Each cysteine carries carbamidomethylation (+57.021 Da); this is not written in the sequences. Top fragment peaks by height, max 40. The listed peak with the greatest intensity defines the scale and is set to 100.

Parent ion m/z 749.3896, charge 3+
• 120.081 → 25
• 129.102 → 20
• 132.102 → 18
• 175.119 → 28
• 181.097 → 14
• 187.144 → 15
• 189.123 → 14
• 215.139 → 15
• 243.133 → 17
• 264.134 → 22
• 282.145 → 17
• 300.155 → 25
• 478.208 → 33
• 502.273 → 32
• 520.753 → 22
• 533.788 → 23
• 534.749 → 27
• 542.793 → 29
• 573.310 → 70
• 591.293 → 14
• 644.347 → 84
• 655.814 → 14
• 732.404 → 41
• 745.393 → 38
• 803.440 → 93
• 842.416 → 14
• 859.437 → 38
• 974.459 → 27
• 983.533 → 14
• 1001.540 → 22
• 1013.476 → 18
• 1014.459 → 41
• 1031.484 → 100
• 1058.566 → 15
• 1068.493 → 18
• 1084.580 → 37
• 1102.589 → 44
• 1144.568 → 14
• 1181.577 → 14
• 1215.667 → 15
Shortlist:
- FSLRVEAPTTLGDNTAANNVR, firm
Molecular formula: C95H156N30O33
Calculated monoisotopic mass: 2245.1451 Da
Share of listed intensity explained: 76%
Bond coverage: 12 of 20
Annotated peaks: 120.081 = imm(F) | 175.119 = y1 | 187.144 = TL-CO internal | 215.139 = TL internal | 282.145 = VEA-H2O internal | 300.155 = VEA internal | 502.273 = y4 | 542.793 = b10-H2O++ | 573.310 = y5 | 644.347 = y6 | 732.404 = b6 | 745.393 = y7 | 803.440 = b7 | 842.416 = y8-NH3 | 859.437 = y8 | 974.459 = y9 | 983.533 = b9-H2O | 1001.540 = b9 | 1013.476 = y10-H2O | 1014.459 = y10-NH3 | 1031.484 = y10 | 1084.580 = b10-H2O | 1102.589 = b10 | 1144.568 = y11 | 1215.667 = b11

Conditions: The origin of the sample is Homo sapiens. Experimental condition: material: urine; clinical group: healthy; extract: protein fraction (ultrafiltration retentate, digested); fraction: fraction 6; method: LC-MS/MS, Q Exactive. The fragmentation method was HCD.